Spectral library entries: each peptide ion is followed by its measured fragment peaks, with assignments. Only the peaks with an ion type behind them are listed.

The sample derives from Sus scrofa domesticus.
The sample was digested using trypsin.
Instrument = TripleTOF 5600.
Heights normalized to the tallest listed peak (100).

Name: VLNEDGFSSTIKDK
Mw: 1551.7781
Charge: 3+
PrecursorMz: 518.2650
mz_values: [147.114, 185.162, 213.158, 215.139, 244.092, 390.237, 491.760, 604.366, 613.799, 670.821, 691.406, 718.358, 718.844, 727.365, 760.420, 778.432, 982.513, 1097.531, 1209.578, 1226.586]
intensity_values: [9, 22, 19, 17, 9, 9, 9, 11, 14, 100, 17, 14, 11, 48, 10, 51, 20, 15, 6, 9]
ann: ["y1", "a2", "b2", "TI internal", "NE internal", "y3", "y9++", "y5", "y11++", "y12++", "y6", "y13-H2O++", "y13-NH3++", "y13++", "y7-H2O", "y7", "y9", "y10", "y11-NH3", "y11"]
Certainty: almost certain, 99%

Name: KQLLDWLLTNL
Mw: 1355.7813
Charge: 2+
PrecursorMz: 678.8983
mz_values: [132.102, 159.089, 215.138, 216.098, 229.119, 239.152, 240.132, 242.149, 246.145, 272.176, 300.172, 302.114, 329.180, 330.166, 342.202, 347.193, 353.219, 355.235, 370.243, 413.257, 415.197, 442.270, 443.248, 449.264, 455.335, 460.280, 466.306, 483.329, 505.803, 514.303, 528.282, 547.326, 556.334, 573.359, 580.341, 598.358, 604.348, 604.845, 741.420, 756.446, 759.443, 766.429, 767.412, 784.435, 869.526, 879.509, 880.497, 897.520, 982.613, 992.586, 993.583, 1010.601, 1093.644, 1111.652, 1208.663, 1225.696]
intensity_values: [2, 3, 3, 13, 10, 2, 2, 3, 20, 2, 3, 4, 4, 17, 2, 18, 3, 4, 10, 2, 14, 3, 8, 4, 2, 5, 3, 16, 4, 2, 9, 6, 8, 2, 4, 21, 2, 6, 2, 4, 2, 4, 4, 55, 8, 3, 4, 100, 3, 2, 3, 77, 13, 45, 6, 9]
ann: ["y1", "W immonium", "LT internal", "TN internal", "y2-NH3", "b2-H2O", "b2-NH3", "QL internal", "y2", "WL-CO internal", "WL internal", "DW internal", "y3-H2O", "y3-NH3", "LLD internal", "y3", "b3-NH3", "QLL internal", "b3", "WLL internal", "LDW internal", "y4-H2O", "y4-NH3", "b7++", "a4", "y4", "b4-NH3", "b4", "b8++", "WLLT internal", "LLDW internal", "b9-H2O++", "b9++", "y5", "b5-H2O", "b5", "b10-H2O++", "b10-NH3++", "y6-H2O", "a6", "y6", "b6-H2O", "b6-NH3", "b6", "a7", "b7-H2O", "b7-NH3", "b7", "a8", "b8-H2O", "b8-NH3", "b8", "b9-H2O", "b9", "b10-NH3", "b10"]
Certainty: almost certain, 99%